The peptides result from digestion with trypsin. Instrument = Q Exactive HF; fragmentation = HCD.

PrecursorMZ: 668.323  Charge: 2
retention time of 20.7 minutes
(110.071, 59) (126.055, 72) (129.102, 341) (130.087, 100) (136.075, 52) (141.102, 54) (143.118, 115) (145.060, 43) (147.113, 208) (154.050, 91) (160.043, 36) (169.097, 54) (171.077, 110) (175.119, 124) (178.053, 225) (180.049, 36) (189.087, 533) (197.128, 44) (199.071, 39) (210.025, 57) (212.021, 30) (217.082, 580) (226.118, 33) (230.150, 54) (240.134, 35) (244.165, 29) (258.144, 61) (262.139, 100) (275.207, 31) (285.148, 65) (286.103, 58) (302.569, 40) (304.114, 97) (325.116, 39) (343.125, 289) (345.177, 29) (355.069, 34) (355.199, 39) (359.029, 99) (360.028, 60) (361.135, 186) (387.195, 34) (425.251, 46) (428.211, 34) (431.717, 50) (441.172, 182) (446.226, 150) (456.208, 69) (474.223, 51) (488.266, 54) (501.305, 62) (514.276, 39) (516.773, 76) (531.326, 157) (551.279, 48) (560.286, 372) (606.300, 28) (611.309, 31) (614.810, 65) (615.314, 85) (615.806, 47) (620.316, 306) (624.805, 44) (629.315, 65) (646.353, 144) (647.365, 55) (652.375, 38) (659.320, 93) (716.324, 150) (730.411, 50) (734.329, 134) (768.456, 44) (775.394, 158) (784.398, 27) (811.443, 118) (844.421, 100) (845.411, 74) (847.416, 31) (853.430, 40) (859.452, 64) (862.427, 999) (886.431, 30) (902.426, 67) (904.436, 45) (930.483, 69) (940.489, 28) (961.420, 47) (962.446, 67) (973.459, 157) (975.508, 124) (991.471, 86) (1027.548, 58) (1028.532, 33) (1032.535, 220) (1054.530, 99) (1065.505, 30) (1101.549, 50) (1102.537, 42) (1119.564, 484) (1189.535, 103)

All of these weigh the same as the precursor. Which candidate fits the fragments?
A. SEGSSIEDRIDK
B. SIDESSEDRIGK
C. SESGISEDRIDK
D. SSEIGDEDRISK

Candidate C, SESGISEDRIDK. Counting the matched b and y ions gives 14 for A, 4 for B, 19 for C and 9 for D.

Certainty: 0.99
Fragment matches:
y_1	147.113
y_2	262.139
y_4	531.326
y_5	646.353
y_6	775.394
y_7	862.427
y_7(2+)	431.717
y_8	975.508
y_9	1032.535
y_9(2+)	516.773
y_10	1119.564
y_10(2+)	560.286
y_11(2+)	624.805
b_2	217.082
b_3	304.114
b_4	361.135
b_5	474.223
b_9	961.420
b_11	1189.535
y_1-H2O	129.102
y_1-NH3	130.087
y_7-H2O	844.421
y_10-H2O	1101.549
y_10-NH3	1102.537
y_10-H2O(2+)	551.279
y_11-H2O(2+)	615.806
b_2-H2O	199.071
b_3-H2O	286.103
b_4-H2O	343.125
b_5-H2O	456.208
a_2	189.087
a_5	446.226
parent-H2O(2+)	659.320
int SG	145.060
int SGI-H2O	240.134
int SGI	258.144
int SGIS	345.177
Another precursor seems to contribute: KSVGGDATADAPAEGATPEKK (3+), giving y_2 275.207, y_4 501.305, b_7 615.314, y_7 730.411, y_8 859.452, b_10 902.426, y_9 930.483, b_11 973.459, y_10 1027.548